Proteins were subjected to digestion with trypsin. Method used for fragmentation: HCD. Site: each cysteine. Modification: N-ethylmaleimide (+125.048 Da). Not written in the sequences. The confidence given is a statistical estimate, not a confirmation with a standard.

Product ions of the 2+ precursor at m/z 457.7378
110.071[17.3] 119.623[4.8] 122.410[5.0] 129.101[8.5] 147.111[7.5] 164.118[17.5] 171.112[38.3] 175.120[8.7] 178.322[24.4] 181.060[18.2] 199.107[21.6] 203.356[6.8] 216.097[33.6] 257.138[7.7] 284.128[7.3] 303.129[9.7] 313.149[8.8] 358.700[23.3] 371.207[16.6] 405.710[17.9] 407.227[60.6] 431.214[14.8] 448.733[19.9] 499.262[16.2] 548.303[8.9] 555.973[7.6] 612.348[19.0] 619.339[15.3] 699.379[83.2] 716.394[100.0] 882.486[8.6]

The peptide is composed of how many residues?
Residue count: 8.

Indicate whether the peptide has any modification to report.
No reportable modification.

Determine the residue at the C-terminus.
Lysine, symbol K.

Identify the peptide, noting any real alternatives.
* SQSLQSHK (0.99)

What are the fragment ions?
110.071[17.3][imm. H] 119.623[4.8][n/a] 122.410[5.0][n/a] 129.101[8.5][y1-18] 147.111[7.5][y1] 164.118[17.5][n/a] 171.112[38.3][n/a] 175.120[8.7][n/a] 178.322[24.4][n/a] 181.060[18.2][n/a] 199.107[21.6][n/a] 203.356[6.8][n/a] 216.097[33.6][b2] 257.138[7.7][n/a] 284.128[7.3][n/a] 303.129[9.7][b3] 313.149[8.8][n/a] 358.700[23.3][n/a] 371.207[16.6][y3] 405.710[17.9][y7-17^2] 407.227[60.6][n/a] 431.214[14.8][n/a] 448.733[19.9][prec-18^2] 499.262[16.2][y4] 548.303[8.9][n/a] 555.973[7.6][n/a] 612.348[19.0][y5] 619.339[15.3][n/a] 699.379[83.2][y6] 716.394[100.0][n/a] 882.486[8.6][n/a]

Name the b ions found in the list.
b2 and b3.

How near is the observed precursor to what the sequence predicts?
Theoretical m/z 457.7381; mass error -0.8 ppm.